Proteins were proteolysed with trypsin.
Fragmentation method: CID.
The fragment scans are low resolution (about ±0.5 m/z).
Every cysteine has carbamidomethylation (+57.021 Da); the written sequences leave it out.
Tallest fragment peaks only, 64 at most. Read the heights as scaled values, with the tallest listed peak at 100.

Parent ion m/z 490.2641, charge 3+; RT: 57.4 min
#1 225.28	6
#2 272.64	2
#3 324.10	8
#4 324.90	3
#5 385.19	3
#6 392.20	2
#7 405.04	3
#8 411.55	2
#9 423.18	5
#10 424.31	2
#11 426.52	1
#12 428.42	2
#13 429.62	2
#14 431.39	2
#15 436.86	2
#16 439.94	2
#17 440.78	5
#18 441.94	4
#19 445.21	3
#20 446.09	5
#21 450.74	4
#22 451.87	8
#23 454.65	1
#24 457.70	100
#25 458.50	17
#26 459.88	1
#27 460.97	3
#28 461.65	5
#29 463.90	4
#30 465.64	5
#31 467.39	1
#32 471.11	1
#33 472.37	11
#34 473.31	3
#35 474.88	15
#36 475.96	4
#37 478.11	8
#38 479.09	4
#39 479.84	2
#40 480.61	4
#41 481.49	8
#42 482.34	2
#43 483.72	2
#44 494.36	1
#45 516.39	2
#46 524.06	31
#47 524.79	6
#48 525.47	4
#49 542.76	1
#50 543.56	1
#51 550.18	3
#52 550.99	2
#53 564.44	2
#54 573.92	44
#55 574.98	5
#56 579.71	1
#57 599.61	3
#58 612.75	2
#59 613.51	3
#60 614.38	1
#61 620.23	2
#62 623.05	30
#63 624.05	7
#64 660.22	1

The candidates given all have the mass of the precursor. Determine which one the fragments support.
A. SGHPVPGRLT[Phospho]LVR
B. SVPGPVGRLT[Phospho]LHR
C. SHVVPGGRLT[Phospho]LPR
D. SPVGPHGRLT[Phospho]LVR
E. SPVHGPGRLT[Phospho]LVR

Option: C; peptide: SHVVPGGRLT[Phospho]LPR. Matched b and y ions stand at 2 for A, 3 for B, 11 for C, 3 for D and 3 for E.

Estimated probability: 0.90
Annotation: 385.19 -> y3, 524.06 -> y9^2, 623.05 -> y11^2, 324.10 -> b3, 423.18 -> b4, 474.88 -> y9-H3PO4^2, 457.70 -> prec-H3PO4^3